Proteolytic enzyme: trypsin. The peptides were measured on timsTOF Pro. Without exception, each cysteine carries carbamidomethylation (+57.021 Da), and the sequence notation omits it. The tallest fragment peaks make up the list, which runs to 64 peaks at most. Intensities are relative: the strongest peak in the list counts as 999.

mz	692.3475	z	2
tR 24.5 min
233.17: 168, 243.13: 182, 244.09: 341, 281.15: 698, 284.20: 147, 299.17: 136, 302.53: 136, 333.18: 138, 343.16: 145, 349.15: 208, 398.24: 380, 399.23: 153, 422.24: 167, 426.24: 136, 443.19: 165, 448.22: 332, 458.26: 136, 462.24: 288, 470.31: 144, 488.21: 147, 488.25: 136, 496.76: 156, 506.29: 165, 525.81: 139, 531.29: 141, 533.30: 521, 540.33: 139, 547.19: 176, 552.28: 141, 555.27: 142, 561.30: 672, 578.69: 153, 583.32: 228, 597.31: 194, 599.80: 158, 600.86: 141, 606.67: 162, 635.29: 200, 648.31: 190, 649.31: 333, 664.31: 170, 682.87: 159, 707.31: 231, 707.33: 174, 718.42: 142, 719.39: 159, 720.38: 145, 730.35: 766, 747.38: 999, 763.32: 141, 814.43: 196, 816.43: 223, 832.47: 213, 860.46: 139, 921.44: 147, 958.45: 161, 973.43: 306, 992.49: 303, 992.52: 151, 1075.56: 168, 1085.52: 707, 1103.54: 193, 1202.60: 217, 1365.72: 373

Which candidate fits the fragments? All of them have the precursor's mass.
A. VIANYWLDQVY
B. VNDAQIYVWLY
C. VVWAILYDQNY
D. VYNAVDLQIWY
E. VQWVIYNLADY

A fits best. b and y ion matches: 8 for A, 1 for B, 1 for C, 2 for D and 1 for E.

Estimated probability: 0.99
Ions assigned:
281.15 → y2
284.20 → b3
398.24 → b4
561.30 → b5
747.38 → b6
860.46 → b7
1103.54 → b9
1202.60 → b10
730.35 → b6-17
958.45 → b8-17
1085.52 → b9-18
533.30 → a5
349.15 → internal ANY